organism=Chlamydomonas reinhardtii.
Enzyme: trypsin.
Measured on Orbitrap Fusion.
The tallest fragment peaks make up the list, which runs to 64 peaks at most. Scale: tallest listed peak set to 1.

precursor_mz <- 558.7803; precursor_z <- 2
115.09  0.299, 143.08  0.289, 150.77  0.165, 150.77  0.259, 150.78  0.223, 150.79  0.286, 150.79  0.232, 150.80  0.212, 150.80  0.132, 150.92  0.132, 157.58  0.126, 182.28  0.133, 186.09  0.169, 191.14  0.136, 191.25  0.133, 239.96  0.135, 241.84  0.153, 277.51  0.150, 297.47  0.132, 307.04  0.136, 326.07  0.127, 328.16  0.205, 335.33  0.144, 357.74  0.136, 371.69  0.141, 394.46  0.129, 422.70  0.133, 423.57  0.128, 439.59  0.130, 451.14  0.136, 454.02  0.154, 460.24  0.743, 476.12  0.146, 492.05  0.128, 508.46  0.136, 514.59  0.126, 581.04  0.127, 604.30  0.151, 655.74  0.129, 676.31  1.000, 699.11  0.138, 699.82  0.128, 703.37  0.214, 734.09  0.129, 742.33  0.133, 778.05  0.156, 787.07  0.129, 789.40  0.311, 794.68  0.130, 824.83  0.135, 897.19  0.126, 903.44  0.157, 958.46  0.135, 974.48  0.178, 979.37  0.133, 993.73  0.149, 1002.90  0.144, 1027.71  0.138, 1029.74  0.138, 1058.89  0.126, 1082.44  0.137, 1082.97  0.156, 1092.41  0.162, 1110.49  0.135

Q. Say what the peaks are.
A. y4 at 460.24; y6 at 676.31; y7 at 789.40; y8 at 903.44; y9 at 974.48; b2 at 143.08; b4 at 328.16; a2 at 115.09

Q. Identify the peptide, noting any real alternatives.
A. AAANITDPTDK 0.99